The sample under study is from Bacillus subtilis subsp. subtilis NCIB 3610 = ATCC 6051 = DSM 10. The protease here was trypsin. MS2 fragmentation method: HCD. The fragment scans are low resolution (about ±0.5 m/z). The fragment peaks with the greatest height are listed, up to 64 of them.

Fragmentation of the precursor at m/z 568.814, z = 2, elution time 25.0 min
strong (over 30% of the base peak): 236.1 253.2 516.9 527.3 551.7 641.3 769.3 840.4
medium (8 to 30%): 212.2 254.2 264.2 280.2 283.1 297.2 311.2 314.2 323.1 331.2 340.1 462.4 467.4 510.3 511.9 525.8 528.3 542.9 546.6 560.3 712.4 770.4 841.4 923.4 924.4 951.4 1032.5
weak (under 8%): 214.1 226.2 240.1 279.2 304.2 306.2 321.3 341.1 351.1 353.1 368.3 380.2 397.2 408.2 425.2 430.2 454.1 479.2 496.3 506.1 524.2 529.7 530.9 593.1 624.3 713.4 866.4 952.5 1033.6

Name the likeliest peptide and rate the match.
{"NVT(-h2o)AGANPVGVR": "highly likely, 90%"}

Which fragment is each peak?
b2+ (214.1) | b3-H2O+ (279.2) | b3-NH3+ (280.2) | b3+ (297.2) | y6++ (321.3) | y3+ (331.2) | a4+ (340.1) | b4-NH3+ (351.1) | b4+ (368.3) | a5+ (397.2) | b5-NH3+ (408.2) | b5+ (425.2) | y4+ (430.2) | y10++ (462.4) | b6-NH3+ (479.2) | b6+ (496.3) | y5-NH3+ (510.3) | y11++ (511.9) | y5+ (527.3) | y5+ isotope (528.3) | b7-NH3+ (593.1) | y6-NH3+ (624.3) | y6+ (641.3) | y7+ (712.4) | y7+ isotope (713.4) | y8+ (769.3) | y8+ isotope (770.4) | y9+ (840.4) | y9+ isotope (841.4) | y10+ (923.4)

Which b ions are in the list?
b2, b3, b4, b5 and b6.

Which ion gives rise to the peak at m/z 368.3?
m/z 368.3 = b4+; the first 4 residues (NVTA), charge 1+.

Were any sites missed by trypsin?
None were missed.